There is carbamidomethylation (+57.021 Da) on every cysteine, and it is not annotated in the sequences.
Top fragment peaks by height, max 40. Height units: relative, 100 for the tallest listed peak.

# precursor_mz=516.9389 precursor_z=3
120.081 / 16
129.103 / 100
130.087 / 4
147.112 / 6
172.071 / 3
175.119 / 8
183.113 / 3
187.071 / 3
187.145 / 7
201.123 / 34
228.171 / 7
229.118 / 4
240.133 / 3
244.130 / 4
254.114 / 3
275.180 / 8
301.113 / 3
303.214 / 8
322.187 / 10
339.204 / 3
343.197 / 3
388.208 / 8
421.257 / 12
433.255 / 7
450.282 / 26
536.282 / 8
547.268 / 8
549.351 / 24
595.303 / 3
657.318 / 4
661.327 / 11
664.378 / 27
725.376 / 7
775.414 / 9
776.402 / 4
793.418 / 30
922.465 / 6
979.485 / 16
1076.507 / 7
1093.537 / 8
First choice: VKDLNGEEDVFRK (0.99)
Modified residues: none | Elemental formula: C67H109N19O23 | Calculated monoisotopic mass: 1547.7944 Da | Error: +0.3 ppm | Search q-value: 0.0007 | Stretches of unproven order: none
Peak labels:
120.081 / 16 = immonium F
129.103 / 100 = y1-18
130.087 / 4 = y1-17
147.112 / 6 = y1
172.071 / 3 = int(NG)
175.119 / 8 = none
183.113 / 3 = none
187.071 / 3 = int(GE)
187.145 / 7 = none
201.123 / 34 = int(DL-28)
228.171 / 7 = b2
229.118 / 4 = int(DL)
240.133 / 3 = none
244.130 / 4 = int(KD)
254.114 / 3 = none
275.180 / 8 = y4^2
301.113 / 3 = int(NGE)
303.214 / 8 = y2
322.187 / 10 = none
339.204 / 3 = none
343.197 / 3 = b3
388.208 / 8 = y6-18^2
421.257 / 12 = none
433.255 / 7 = y3-17
450.282 / 26 = y3
536.282 / 8 = none
547.268 / 8 = y9^2
549.351 / 24 = y4
595.303 / 3 = none
657.318 / 4 = none
661.327 / 11 = y11^2
664.378 / 27 = y5
725.376 / 7 = y12^2
775.414 / 9 = y6-18
776.402 / 4 = y6-17
793.418 / 30 = y6
922.465 / 6 = y7
979.485 / 16 = y8
1076.507 / 7 = y9-17
1093.537 / 8 = y9

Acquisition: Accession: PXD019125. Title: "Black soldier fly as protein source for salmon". The sample derives from Salmo salar. Sample conditions: material: skin mucus; time: 7 weeks of feeding. Enzyme used for proteolysis: trypsin. MS2 spectra: HCD, acquired on Q Exactive.